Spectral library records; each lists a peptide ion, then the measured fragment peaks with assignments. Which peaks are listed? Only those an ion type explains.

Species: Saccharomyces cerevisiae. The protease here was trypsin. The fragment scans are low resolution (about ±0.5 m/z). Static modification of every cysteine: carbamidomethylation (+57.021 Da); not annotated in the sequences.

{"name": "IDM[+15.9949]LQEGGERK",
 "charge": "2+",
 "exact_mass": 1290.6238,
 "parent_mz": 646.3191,
 "mz_values": [286.1,376.2,377.2,461.3,532.3,546.3,547.3,589.8,617.3,658.3,675.4,676.4,803.4,804.4,916.5,917.5,1063.6],
 "intensity_values": [181,606,130,168,756,850,218,764,148,117,999,168,992,253,481,287,108],
 "ion": ["y2-NH3","b3","b3 isotope","a4","y9++","y5","y5 isotope","y10++","b5","y6-NH3","y6","y6 isotope","y7","y7 isotope","y8","y8 isotope","y9"]}
Match confidence: 0.99

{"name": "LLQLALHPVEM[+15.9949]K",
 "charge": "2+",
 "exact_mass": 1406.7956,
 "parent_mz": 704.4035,
 "mz_values": [355.3,356.3,423.2,435.3,468.4,522.4,527.3,539.4,591.4,619.3,635.5,647.9,652.5,738.4,756.4,869.5,940.5,1053.6,1054.6],
 "intensity_values": [750,165,229,398,206,168,190,590,854,999,113,252,495,254,511,362,340,196,124],
 "ion": ["b3","b3 isotope","y3","y7++","b4","b5-NH3 or y4","y9++","b5","y10++","y5","b6-NH3","y11++","b6","y6-H2O","y6","y7","y8","y9","y9 isotope"]}
Match confidence: 0.99

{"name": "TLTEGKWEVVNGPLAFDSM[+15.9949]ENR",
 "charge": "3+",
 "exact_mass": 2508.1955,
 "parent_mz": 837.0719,
 "mz_values": [316.2,418.2,565.3,572.3,598.3,630.4,652.0,657.9,683.8,762.9,767.3,831.1,914.4,915.4,1148.1],
 "intensity_values": [479,120,126,239,517,219,245,327,231,999,131,234,543,149,175],
 "ion": ["b3","y3","y4","b10++","y10++","b6","y5","b12++","y12++","b14++","y6","parent-H2O+++","y7","y7 isotope","y20++"]}
Match confidence: 0.99

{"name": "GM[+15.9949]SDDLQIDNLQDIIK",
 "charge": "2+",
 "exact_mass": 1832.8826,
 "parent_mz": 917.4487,
 "mz_values": [260.2,292.1,407.2,470.3,488.3,522.2,523.2,607.3,616.4,617.3,635.3,636.3,729.5,735.4,763.3,764.3,815.5,843.5,844.5,876.4,958.6,959.6,1071.7,1072.7,1199.7],
 "intensity_values": [571,335,239,200,659,447,192,557,530,629,884,362,423,211,963,467,392,843,351,414,999,403,428,206,200],
 "ion": ["y2","b3","b4","y4-H2O","y4","b5","b5 isotope","a6","y5","b6-H2O","b6","b6 isotope","y6","a7","b7","b7 isotope","y14++","y7","y7 isotope","b8","y8","y8 isotope","y9","y9 isotope","y10"]}
Match confidence: 0.99